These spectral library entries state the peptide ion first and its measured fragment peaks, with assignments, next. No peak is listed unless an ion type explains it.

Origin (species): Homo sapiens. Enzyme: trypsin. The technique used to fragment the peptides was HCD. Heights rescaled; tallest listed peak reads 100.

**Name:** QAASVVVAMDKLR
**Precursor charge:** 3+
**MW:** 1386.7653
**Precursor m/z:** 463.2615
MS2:
104.053  10% (imm M),
159.113  30% (int. SV-CO),
171.149  39% (int. VV-CO),
175.119  50% (y1),
182.092  12% (b2-H2O),
187.108  32% (int. SV),
199.144  17% (int. VV),
200.139  21% (y3-NH3++),
340.161  14% (b4-H2O),
367.204  18% (y6++),
416.297  59% (y3),
416.739  13% (y7++),
439.229  39% (b5-H2O),
466.273  10% (y8++),
531.325  42% (y4),
538.298  34% (b6-H2O),
662.362  47% (y5),
733.400  100% (y6),
832.468  59% (y7),
931.538  22% (y8)
Estimated confidence: confident

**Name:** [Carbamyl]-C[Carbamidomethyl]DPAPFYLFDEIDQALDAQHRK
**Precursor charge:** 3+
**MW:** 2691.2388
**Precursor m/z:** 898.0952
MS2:
133.043  33% (imm C(cam)),
141.102  13% (int. PA-CO),
169.097  18% (int. PA),
176.049  33% (a1),
204.044  47% (b1),
217.134  14% (int. PF-CO),
245.129  17% (int. PF),
284.125  10% (int. DPA),
319.071  33% (b2),
408.193  20% (int. PFY),
416.124  23% (b3),
440.274  9% (y3),
521.277  10% (int. PFYL),
639.370  26% (y5),
754.398  12% (y6),
769.882  10% (y13++),
783.373  8% (int. PFYLFD),
843.418  21% (y14++),
867.482  9% (y7),
899.961  19% (y15++),
981.490  24% (y16++),
981.992  33% (y16++ M+1),
1055.025  9% (y17++),
1055.527  13% (y17++ M+1),
1066.578  13% (y9),
1103.552  64% (y18++),
1104.053  100% (y18++ M+1),
1181.603  10% (y10),
1187.597  27% (y20++),
1188.098  52% (y20++ M+1),
1245.110  14% (y21++)
Estimated confidence: confident